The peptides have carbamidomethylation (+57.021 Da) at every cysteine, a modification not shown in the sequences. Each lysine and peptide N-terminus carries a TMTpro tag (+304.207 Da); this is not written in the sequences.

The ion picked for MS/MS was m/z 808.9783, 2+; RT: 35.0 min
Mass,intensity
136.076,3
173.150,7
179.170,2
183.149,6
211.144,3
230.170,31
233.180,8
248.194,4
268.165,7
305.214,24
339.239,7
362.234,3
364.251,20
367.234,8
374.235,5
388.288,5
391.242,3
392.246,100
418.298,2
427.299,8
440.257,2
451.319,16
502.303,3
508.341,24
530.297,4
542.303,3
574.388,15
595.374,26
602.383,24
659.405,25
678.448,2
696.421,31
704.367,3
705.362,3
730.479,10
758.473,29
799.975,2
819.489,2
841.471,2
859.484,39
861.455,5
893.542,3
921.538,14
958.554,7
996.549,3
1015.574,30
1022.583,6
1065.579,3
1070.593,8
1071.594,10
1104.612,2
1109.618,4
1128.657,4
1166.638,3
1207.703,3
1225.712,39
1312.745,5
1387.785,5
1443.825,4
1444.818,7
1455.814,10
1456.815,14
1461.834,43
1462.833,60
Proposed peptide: SPIGVYTSGK
How sure: 0.99
Modified residues: only the fixed ones; Protein: DNA replication licensing factor MCM5 (MCM5, P33992); Cleavage: one end was not made by the enzyme
Ions assigned:
* 451.319 = y1
* 508.341 = y2
* 595.374 = y3
* 696.421 = y4
* 859.484 = y5
* 958.554 = y6
* 1015.574 = y7
* 1128.657 = y8
* 1225.712 = y9
* 392.246 = b1
* 602.383 = b3
* 659.405 = b4
* 758.473 = b5
* 921.538 = b6
* 1022.583 = b7
* 1109.618 = b8
* 1166.638 = b9
* 841.471 = y5-H2O
* 1207.703 = y9-H2O
* 364.251 = a1
* 574.388 = a3
* 730.479 = a5
* 893.542 = a6
* 799.975 = precursor-H2O^2
* 183.149 = internal PI-CO
* 211.144 = internal PI
* 268.165 = internal PIG
* 367.234 = internal PIGV
* 530.297 = internal PIGVY
* 136.076 = immonium Y
* 305.214 = intact tag

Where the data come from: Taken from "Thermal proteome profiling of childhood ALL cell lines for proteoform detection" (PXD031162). Material from Homo sapiens was analysed. The enzyme used for digestion was trypsin. For these measurements the instrument was Q Exactive HF and fragmentation was done by HCD.